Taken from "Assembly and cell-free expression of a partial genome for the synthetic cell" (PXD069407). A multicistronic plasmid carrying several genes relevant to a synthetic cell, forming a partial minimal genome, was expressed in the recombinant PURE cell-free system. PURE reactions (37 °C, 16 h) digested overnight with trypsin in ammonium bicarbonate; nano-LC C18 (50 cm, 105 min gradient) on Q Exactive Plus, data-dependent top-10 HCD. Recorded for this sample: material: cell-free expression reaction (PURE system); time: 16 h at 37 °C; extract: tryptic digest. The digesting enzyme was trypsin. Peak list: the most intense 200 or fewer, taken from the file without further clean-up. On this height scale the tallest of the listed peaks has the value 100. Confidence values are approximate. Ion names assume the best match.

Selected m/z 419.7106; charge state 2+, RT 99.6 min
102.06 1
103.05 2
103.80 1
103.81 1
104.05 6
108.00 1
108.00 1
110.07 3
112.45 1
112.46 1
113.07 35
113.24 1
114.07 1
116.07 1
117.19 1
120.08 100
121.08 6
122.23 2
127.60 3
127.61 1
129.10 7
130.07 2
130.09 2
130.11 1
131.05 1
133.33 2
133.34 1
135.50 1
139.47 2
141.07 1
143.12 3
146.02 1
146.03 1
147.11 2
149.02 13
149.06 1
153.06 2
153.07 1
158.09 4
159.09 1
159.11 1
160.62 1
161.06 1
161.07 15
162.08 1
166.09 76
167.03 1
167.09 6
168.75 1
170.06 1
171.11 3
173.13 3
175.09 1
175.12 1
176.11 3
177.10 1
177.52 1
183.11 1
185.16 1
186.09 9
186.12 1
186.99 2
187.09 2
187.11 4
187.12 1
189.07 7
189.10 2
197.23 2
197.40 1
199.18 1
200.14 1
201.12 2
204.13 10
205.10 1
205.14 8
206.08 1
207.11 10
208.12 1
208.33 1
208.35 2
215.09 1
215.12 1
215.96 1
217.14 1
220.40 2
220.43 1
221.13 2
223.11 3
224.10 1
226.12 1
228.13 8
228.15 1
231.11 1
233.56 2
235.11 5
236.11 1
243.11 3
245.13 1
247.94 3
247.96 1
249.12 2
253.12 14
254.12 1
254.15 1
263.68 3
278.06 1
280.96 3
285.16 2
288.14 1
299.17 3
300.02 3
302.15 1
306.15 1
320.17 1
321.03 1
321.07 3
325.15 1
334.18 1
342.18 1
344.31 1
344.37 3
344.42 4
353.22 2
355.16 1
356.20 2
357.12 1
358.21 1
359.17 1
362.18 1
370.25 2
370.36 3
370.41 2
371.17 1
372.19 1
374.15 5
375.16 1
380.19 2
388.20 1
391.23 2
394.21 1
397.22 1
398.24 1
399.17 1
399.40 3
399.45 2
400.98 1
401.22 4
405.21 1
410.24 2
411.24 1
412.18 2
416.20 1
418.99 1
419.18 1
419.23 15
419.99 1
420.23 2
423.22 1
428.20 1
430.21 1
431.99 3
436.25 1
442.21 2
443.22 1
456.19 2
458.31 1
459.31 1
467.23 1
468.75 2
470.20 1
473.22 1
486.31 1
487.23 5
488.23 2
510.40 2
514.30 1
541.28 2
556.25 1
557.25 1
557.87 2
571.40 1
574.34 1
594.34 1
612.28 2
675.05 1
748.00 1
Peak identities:
104.05 immonium M
120.08 immonium F
121.08 immonium F iso1
143.12 internal AV-CO
158.09 internal NA-CO
159.11 internal VS-CO
161.07 a2
162.08 a2 iso1
166.09 y1
167.09 y1 iso1
171.11 internal AV
186.09 internal NA
187.09 internal NA iso1
187.11 internal VS
189.07 b2
200.14 internal IN-CO
217.14 internal MI-CO
228.13 internal IN
235.11 y2-H2O
236.11 y2-H2O iso1
245.13 internal MI
253.12 y2
254.12 y2 iso1
285.16 internal NAV
299.17 internal INA
302.15 b3
334.18 y3-H2O
359.17 internal MIN
372.19 internal NAVS
388.20 a4
398.24 internal INAV
399.17 b4-NH3
405.21 y4-H2O
416.20 b4
423.22 y4
430.21 internal MINA
487.23 b5
488.23 b5 iso1
Rank 1: GMINAVSF
How sure: 95%
Modifications: none
Chemical formula: C37H59N9O11S
Calculated mass: 837.4055 Da
Mass error: +1.4 ppm
Matched intensity: 49%
Backbone bonds with an ion: 6 of 7
Stretches of unproven order: G1-M2